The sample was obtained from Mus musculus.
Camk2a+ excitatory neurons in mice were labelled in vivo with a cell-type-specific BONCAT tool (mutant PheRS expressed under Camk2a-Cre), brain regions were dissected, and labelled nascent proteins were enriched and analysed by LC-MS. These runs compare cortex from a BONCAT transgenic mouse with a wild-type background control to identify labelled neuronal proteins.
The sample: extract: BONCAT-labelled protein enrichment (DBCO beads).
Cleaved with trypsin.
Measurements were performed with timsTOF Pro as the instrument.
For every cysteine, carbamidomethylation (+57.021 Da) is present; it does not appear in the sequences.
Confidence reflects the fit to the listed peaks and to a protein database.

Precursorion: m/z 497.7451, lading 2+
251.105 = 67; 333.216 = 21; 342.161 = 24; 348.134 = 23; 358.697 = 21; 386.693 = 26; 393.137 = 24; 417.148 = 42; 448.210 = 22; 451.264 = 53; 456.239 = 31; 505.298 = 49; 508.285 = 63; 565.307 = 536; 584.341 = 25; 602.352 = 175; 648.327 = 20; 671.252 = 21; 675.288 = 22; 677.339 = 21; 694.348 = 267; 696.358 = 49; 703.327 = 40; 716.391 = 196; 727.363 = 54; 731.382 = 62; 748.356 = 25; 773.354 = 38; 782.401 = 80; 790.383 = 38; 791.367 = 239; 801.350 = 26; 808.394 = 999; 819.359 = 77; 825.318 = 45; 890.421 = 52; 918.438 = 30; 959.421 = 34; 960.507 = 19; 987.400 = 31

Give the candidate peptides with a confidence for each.
SVNEGGYIR
Conf.: 0.90

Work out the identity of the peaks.
y3 at 451.264; y4 at 508.285; y5 at 565.307; y6 at 694.348; y7 at 808.394; y7-18 at 790.383; y7-17 at 791.367
Likely co-fragmented peptide: DYNPTASVK/2 at m/z 497.75, with b3 at 393.137; y5 at 505.298; y6 at 602.352; y7 at 716.391